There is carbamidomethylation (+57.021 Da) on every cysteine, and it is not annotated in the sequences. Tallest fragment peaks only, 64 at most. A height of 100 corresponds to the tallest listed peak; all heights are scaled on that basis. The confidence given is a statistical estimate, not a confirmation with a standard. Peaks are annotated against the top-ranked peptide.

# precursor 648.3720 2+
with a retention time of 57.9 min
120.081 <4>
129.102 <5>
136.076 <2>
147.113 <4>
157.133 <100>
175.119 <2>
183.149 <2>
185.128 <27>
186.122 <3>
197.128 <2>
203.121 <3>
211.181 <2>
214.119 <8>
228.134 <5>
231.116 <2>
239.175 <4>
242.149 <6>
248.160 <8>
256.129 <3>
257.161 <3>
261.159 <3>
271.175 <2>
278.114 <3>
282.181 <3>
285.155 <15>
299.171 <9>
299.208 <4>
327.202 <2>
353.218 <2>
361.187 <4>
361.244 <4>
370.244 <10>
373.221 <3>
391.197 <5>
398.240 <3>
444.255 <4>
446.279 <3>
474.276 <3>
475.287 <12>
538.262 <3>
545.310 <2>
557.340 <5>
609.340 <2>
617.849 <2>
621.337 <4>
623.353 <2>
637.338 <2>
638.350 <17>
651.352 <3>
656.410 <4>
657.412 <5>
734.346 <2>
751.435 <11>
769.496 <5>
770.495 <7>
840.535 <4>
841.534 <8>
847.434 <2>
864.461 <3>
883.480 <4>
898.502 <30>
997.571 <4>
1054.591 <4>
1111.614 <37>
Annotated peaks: 147.113: y1 +K, 248.160: y2 +T, 361.244: y3 +I, 475.287: y4 +N, 638.350: y5 +Y, 751.435: y6 +L, 898.502: y7 +F, 997.571: y8 +V, 1054.591: y9 +G, 1111.614: y10 +G, 185.128: b2 +AI, 242.149: b3 +G, 299.171: b4 +G, 398.240: b5 +V, 545.310: b6 +F, 129.102: y1-H2O, 157.133: a2, 271.175: a4, 370.244: a5, 214.119: int. GGV, 228.134: int. NI, 261.159: int. FL, 278.114: int. YN, 327.202: int. IGGV, 361.187: int. GGVF, 391.197: int. LYN, 538.262: int. FLYN, 120.081: immonium F, 136.076: immonium Y
Likeliest peptide: AIGGVFLYNITK (99%)
Modifications: none
Molecular formula: C62H98N14O16
Explained intensity: 73%
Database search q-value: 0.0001
Protein match: Peroxisomal multifunctional enzyme type 2 (PSYICH_LOCUS8535, A0A9P0GF57)
Residues: 629-640
Species: Psylliodes chrysocephalus

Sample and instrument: The sample was sourced from Psylliodes chrysocephalus. Recorded for this sample: material: whole body, adult females (pool of 4). Peptides were generated by digestion with trypsin. Instrument: Q Exactive, HCD.